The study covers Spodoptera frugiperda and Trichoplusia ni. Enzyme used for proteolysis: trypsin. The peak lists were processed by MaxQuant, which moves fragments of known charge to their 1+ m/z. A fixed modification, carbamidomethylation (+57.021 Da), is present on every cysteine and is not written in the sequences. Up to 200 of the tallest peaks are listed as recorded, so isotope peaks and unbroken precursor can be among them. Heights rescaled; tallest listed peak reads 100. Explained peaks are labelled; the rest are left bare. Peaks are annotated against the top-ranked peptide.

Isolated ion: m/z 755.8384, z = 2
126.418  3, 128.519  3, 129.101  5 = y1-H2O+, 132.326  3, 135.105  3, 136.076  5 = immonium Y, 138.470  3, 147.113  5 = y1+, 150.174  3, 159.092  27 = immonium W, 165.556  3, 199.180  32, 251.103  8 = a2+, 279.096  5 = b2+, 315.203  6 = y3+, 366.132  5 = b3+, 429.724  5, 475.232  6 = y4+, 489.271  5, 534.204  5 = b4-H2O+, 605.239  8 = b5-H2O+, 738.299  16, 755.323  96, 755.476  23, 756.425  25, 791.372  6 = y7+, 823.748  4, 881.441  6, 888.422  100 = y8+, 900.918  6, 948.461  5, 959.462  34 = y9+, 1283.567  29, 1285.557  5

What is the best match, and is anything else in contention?
* DYSWAPSQTCPAK: 99%

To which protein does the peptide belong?
Dual specificity protein kinase Ttk (LOC113494617, A0A7E5VKL5, Trichoplusia ni), residues 101 to 113.

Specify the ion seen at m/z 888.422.
The m/z 888.422 peak is y8+, meaning the last 8 residues (PSQTCPAK), charge 1+.

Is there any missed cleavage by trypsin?
Missed cleavages: none.

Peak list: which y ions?
y1, y3, y4, y7, y8 and y9.